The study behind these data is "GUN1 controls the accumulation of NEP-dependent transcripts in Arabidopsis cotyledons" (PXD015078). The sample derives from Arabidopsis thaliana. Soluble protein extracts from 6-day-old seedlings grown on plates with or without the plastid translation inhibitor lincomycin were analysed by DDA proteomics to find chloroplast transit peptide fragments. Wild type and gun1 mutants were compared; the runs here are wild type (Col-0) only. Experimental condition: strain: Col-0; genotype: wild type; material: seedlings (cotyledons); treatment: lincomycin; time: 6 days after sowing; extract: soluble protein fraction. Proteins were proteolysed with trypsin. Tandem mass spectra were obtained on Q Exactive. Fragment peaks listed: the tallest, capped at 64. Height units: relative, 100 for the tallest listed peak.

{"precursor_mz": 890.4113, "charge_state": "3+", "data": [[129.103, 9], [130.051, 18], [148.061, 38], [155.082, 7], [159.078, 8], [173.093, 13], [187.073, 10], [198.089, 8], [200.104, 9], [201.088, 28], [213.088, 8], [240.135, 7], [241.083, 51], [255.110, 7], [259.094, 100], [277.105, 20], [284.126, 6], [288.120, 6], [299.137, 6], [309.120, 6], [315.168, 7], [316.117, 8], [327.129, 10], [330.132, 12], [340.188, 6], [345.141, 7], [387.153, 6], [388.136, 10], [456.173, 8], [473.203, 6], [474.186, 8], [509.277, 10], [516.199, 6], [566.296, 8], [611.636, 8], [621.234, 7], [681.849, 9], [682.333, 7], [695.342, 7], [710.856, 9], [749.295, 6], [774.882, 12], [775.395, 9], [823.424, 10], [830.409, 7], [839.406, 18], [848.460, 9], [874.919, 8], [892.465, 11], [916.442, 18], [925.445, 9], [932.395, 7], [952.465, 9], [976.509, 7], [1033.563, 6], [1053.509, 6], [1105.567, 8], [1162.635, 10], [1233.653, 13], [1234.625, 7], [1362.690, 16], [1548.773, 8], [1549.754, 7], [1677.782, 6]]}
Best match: VSAGPGPEKPLEAEGEEATAQGSAEEE, probability 0.99
Monoisotopic mass: 2668.1988 Da
Termini: one end was not made by the enzyme
Residues the ladder does not order: V1-G4, P5-P7, P10-L11, E12-A13, G15-E16, S23-E25
Annotation:
148.061: y1
277.105: y2
621.234: y6
749.295: y7
315.168: b4
566.296: b7
695.342: b8
823.424: b9
1033.563: b11
1233.653: b13
1362.690: b14
681.849: b14++
1548.773: b16
774.882: b16++
1677.782: b17
839.406: b17++
874.919: b18++
925.445: b19++
1053.509: b22++
130.051: y1-H2O
259.094: y2-H2O
388.136: y3-H2O
240.135: b3-H2O
830.409: b17-H2O++
916.442: b19-H2O++
952.465: b20-NH3++
155.082: int GP
159.078: int SA
173.093: int AT
187.073: int EG
200.104: int AQ
201.088: int EA
284.126: int GPE
288.120: int SAE
316.117: int EGE
330.132: int EAE
340.188: int PLE
345.141: int GSAE
387.153: int EAEG